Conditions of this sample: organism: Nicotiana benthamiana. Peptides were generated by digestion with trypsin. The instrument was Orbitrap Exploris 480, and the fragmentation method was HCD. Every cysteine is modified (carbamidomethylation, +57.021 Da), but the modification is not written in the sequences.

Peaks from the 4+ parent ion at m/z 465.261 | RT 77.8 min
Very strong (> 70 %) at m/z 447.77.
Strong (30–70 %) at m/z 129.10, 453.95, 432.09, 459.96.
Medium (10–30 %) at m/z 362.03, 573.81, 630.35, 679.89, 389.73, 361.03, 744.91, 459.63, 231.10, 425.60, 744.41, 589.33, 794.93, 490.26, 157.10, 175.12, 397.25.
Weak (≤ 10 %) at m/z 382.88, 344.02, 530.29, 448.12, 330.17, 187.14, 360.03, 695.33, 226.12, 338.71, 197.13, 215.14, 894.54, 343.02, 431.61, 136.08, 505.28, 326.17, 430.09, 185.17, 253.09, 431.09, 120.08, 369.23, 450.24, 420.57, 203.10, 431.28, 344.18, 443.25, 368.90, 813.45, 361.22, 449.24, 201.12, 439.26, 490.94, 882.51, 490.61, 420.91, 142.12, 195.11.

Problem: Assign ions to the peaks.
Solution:
- 175.12: y1 +R
- 894.54: y9
- 447.77: y9^2+
- 505.28: y10^2+ +D
- 573.81: y11^2+ +H
- 382.88: y11^3+
- 630.35: y12^2+ +I
- 420.57: y12^3+
- 679.89: y13^2+ +V
- 744.41: y14^2+ +E
- 794.93: y15^2+ +T
- 530.29: y15^3+
- 157.10: b2 +GV
- 439.26: y9-NH3^2+
- 129.10: a2
- 187.14: internal IT-CO
- 197.13: internal IT-H2O
- 203.10: internal TE-CO
- 215.14: internal IT
- 226.12: internal GAP
- 231.10: internal TE
- 253.09: internal HD
- 326.17: internal ITE-H2O
- 330.17: internal TEV
- 344.18: internal ITE
- 443.25: internal VITE
- 744.91: y14^2+ 13C

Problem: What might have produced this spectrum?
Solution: GVITEVIHDPGRGAPLAR, secure